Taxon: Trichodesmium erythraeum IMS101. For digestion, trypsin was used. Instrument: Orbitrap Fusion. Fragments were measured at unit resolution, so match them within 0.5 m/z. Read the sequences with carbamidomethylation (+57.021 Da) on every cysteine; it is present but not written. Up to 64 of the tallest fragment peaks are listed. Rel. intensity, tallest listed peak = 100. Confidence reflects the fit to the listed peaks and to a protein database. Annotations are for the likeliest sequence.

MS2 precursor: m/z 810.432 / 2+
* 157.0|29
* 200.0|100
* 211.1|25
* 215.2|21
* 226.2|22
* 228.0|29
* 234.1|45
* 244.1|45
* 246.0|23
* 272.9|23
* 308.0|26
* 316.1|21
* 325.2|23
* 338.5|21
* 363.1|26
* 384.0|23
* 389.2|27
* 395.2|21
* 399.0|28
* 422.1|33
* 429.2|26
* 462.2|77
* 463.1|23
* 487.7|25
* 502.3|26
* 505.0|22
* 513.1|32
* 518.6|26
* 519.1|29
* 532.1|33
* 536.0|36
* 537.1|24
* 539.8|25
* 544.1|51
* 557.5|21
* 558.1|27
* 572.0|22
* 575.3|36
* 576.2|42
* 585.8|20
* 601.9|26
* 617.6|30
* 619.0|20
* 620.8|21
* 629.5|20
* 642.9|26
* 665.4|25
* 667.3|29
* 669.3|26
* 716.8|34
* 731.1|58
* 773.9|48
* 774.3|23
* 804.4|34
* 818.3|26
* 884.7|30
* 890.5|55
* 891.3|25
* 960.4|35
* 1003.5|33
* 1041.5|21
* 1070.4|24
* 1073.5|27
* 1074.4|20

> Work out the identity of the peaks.
| m/z | ion |
|---|---|
| 200.0 | a2 |
| 211.1 | b2-NH3 |
| 228.0 | b2 |
| 234.1 | y2 |
| 462.2 | y4 |
| 463.1 | y4 iso1 |
| 502.3 | y9++ |
| 575.3 | y5 |
| 890.5 | y8 |
| 891.3 | y8 iso1 |
| 1003.5 | y9 |

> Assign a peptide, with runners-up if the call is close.
NLLEM[+15.9949]ISDILDISK
P(correct): 99%

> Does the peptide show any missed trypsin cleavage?
No site was missed.

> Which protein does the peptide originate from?
Circadian input-output histidine kinase CikA (Tery_0544, Q118T0), residues 374 to 387.

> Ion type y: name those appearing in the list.
y2, y4, y5, y8 and y9.